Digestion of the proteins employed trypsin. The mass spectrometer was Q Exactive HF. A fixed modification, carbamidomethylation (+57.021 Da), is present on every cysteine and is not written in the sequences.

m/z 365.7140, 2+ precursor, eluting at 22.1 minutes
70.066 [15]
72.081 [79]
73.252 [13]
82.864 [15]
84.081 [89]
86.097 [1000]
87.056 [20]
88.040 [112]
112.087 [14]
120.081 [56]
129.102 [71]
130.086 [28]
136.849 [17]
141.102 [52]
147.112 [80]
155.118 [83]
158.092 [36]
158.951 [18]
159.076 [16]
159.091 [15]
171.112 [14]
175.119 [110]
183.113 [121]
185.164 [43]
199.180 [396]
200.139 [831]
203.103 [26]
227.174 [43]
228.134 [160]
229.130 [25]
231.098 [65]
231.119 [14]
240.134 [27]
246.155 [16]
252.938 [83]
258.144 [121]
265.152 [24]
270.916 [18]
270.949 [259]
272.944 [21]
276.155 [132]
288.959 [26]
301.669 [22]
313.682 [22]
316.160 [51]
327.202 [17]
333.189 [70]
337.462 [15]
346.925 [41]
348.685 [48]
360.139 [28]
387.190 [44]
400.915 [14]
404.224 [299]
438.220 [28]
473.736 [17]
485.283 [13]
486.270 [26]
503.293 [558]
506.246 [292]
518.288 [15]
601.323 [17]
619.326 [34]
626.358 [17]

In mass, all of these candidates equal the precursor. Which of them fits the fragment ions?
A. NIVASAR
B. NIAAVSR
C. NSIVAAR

A
b and y ion matches: 7 for A, 3 for B and 2 for C.

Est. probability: 0.99
Peak annotations:
| m/z | ion |
|---|---|
| 72.081 | immonium V |
| 86.097 | immonium L/I |
| 87.056 | a1 |
| 112.087 | immonium R-17 |
| 158.092 | y1-17 |
| 159.076 | internal-AS |
| 171.112 | internal-VA |
| 175.119 | y1 |
| 200.139 | a2 |
| 228.134 | b2 |
| 229.130 | y2-17 |
| 240.134 | internal-VAS-18 |
| 246.155 | y2 |
| 258.144 | internal-VAS |
| 316.160 | y3-17 |
| 327.202 | b3 |
| 333.189 | y3 |
| 404.224 | y4 |
| 485.283 | y5-18 |
| 486.270 | y5-17 |
| 503.293 | y5 |